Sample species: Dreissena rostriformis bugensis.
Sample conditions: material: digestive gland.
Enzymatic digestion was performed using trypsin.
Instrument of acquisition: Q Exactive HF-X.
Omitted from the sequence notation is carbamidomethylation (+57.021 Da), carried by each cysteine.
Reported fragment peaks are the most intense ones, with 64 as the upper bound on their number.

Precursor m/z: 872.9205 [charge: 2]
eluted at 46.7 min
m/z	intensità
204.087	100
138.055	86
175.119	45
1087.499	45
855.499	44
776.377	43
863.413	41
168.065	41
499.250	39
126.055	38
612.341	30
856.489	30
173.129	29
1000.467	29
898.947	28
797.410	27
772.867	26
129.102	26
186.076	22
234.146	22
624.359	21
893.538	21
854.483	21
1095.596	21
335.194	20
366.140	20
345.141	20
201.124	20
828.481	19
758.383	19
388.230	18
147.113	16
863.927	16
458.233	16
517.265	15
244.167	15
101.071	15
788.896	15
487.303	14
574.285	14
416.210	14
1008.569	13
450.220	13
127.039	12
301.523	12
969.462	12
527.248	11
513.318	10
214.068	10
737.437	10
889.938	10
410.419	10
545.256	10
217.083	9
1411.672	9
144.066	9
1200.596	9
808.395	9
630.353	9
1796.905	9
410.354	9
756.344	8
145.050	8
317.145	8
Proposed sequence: no confident match